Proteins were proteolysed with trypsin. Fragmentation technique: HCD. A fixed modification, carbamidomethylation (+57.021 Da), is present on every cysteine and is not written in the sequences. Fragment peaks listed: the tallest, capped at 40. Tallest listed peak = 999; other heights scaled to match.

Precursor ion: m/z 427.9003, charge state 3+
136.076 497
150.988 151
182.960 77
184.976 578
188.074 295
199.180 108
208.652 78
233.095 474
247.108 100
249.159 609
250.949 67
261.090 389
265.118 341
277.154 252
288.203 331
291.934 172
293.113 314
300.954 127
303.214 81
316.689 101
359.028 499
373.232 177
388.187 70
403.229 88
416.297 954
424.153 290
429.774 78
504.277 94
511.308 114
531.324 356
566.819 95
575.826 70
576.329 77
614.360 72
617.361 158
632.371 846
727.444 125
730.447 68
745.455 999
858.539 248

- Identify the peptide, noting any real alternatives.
  MEYILTDIRK
Certainty: 99%

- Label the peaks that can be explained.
  m/z 745.455: y6
m/z 416.297: y3
m/z 632.371: y5
m/z 249.159: int YI-CO
m/z 136.076: immonium Y
m/z 233.095: a2
m/z 261.090: b2
m/z 531.324: y4
m/z 265.118: int EY-CO
m/z 293.113: int EY
m/z 424.153: b3
m/z 277.154: int YI
m/z 858.539: y7
m/z 373.232: y6(2+)
m/z 727.444: y6-H2O
m/z 511.308: y8(2+)
m/z 316.689: y5(2+)
m/z 566.819: y9-H2O(2+)
m/z 303.214: y2
m/z 429.774: y7(2+)
m/z 208.652: y3(2+)
m/z 576.329: y9(2+) iso1
m/z 614.360: y5-H2O
m/z 575.826: y9(2+)

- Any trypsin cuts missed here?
  Missed cleavages: 1; C-terminal to R9.

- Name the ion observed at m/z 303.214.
  What appears at m/z 303.214 is y2, namely the last 2 residues (RK), charge 1+.

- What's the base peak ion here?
  The ion y6 accounts for m/z 745.455: the last 6 residues (LTDIRK), charge 1+.